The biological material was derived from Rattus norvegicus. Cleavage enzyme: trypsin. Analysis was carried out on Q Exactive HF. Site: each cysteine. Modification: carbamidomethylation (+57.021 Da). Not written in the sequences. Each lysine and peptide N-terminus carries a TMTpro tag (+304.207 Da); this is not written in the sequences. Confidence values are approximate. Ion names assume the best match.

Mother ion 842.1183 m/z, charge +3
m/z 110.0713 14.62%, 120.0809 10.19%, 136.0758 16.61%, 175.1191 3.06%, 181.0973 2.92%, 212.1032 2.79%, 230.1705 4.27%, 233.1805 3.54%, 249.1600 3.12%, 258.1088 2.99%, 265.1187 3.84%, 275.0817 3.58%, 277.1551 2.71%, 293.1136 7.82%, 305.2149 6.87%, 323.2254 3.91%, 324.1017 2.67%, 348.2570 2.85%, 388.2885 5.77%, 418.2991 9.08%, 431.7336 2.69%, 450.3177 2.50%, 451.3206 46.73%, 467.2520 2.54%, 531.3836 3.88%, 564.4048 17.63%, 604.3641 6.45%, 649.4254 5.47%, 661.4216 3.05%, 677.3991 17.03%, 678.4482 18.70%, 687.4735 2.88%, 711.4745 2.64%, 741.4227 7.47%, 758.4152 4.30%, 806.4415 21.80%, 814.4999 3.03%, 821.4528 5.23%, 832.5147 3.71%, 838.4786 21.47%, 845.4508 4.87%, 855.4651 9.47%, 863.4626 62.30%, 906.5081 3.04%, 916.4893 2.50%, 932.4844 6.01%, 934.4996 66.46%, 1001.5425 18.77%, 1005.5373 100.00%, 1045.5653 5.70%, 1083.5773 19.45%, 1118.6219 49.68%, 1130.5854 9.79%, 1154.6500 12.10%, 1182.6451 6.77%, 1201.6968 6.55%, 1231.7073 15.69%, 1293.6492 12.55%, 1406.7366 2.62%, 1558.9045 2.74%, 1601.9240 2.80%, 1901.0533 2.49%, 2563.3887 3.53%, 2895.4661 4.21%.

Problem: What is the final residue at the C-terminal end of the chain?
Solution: K, that is, lysine.

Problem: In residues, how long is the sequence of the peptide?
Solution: It contains 16 residues.

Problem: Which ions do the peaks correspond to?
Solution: {"y1 +K": 451.3206, "y2 +L": 564.4048, "y3 +N": 678.4482, "y4 +C": 838.4786, "y5 +Y": 1001.5425, "y6 +E": 1130.5854, "y7 +Y": 1293.6492, "y8 +I": 1406.7366, "b1 +L": 418.2991, "b3 +CV": 677.3991, "b4 +E": 806.4415, "b5 +G": 863.4626, "b6 +A": 934.4996, "b7 +A": 1005.5373, "b8 +L": 1118.6219, "b9 +I": 1231.7073, "y3-NH3": 661.4216, "y4-NH3": 821.4528, "b5-H2O": 845.4508, "b6-H2O": 916.4893, "a6": 906.5081, "IY-CO internal": 249.1600, "EGA internal": 258.1088, "YE-CO internal": 265.1187, "CN internal": 275.0817, "IY internal": 277.1551, "YE internal": 293.1136, "YC internal": 324.1017, "imm Y": 136.0758, "tag ion": 305.2149}

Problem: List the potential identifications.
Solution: LCVEGAALIYEYCNLK
Confidence in the match: secure

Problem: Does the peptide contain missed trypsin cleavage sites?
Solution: No site was missed.

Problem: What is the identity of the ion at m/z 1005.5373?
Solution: The annotation at m/z 1005.5373 is b7, which stands for the first 7 residues (LCVEGAA), charge 1+.